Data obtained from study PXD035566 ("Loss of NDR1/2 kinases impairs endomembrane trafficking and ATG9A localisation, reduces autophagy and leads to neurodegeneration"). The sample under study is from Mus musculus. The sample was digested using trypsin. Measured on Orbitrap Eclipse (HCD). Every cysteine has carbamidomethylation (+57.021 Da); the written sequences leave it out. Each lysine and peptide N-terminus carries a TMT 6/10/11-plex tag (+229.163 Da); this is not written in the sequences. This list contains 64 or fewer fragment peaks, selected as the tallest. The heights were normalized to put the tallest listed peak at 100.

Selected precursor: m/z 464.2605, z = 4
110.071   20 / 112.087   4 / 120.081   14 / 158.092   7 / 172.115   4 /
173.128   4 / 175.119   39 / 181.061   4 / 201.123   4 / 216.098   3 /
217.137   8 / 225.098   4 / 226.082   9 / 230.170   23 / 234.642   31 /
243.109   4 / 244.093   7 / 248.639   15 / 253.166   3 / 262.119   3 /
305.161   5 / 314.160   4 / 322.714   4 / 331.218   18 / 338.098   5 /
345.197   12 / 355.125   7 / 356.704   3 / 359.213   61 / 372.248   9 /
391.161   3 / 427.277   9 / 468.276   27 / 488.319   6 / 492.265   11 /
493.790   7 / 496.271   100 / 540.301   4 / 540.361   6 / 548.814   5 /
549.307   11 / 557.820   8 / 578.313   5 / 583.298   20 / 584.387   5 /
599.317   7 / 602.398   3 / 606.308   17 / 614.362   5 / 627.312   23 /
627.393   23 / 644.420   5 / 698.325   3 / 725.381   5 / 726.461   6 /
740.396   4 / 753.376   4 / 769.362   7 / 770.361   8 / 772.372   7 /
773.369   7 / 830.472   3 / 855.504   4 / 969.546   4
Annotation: y1 (175.119), y2 (331.218), y5 (644.420), y5 2+ (322.714), y6 2+ (372.248), y8 2+ (493.790), y9 2+ (557.820), y10 2+ (614.362), b1 (359.213), b2 (496.271), b2 2+ (248.639), b3 (627.312), b3 2+ (314.160), b4 (740.396), y1-NH3 (158.092), y3-NH3 (427.277), y4-NH3 (540.361), y5-NH3 (627.393), y6-NH3 (726.461), y7-NH3 (855.504), y8-NH3 (969.546), y9-H2O 2+ (548.814), y9-NH3 2+ (549.307), a2 (468.276), a3 (599.317), int(SI-CO) (173.128), int(SI) (201.123), int(NE-CO) (216.098), int(NE-H2O) (226.082), int(QN) (243.109), int(NE) (244.093), imm(H) (110.071), imm(R-NH3) (112.087), tag ion (230.170)
Plausible peptides:
* EHMIQNEVSILRR - very strong, 99%
PTMs: only the fixed ones; Chemical formula: C76[13C]4H137N24[15N]O23S; Monoisotopic mass: 1853.0144 Da; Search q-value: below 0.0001; Protein: Serine/threonine-protein kinase DCLK1 (Dclk1, Q9JLM8); Protein positions: 446-458; Taxon: Mus musculus